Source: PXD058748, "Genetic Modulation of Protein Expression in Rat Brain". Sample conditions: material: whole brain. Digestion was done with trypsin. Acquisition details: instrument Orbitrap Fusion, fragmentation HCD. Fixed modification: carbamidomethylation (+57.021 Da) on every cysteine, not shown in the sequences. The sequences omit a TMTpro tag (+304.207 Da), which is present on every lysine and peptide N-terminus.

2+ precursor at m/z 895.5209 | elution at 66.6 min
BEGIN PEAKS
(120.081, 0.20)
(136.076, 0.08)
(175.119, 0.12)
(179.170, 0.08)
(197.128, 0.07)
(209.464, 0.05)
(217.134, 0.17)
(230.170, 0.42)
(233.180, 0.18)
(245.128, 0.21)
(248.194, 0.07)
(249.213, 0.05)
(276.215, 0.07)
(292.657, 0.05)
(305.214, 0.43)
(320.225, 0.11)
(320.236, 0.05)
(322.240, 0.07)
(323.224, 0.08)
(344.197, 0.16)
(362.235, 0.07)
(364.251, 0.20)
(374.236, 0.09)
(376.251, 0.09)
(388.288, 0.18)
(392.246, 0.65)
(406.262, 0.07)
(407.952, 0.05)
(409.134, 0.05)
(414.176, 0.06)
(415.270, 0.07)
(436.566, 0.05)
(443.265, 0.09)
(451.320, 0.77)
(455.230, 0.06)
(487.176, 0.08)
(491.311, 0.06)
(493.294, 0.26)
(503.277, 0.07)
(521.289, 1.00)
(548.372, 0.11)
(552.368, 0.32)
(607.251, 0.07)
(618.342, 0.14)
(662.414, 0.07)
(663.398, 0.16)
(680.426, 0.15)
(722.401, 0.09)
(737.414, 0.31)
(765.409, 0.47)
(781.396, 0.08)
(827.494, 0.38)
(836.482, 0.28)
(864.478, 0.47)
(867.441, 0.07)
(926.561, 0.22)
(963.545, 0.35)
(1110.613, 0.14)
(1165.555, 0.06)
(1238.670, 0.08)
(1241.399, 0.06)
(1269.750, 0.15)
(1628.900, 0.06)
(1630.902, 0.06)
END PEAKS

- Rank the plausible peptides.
  SEPFVVFQTK
Confidence: secure

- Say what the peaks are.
  - y1, 451.320
- y2, 552.368
- y3, 680.426
- y4, 827.494
- y5, 926.561
- y8, 1269.750
- b1, 392.246
- b2, 521.289
- b3, 618.342
- b4, 765.409
- b5, 864.478
- b6, 963.545
- b7, 1110.613
- b8, 1238.670
- y3-H2O, 662.414
- y3-NH3, 663.398
- b2-H2O, 503.277
- a1, 364.251
- a2, 493.294
- a4, 737.414
- a5, 836.482
- int PF-CO, 217.134
- int PF, 245.128
- int PFV, 344.197
- int PFVV, 443.265
- imm F, 120.081
- cleaved tag, 305.214

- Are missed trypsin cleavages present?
  It has none.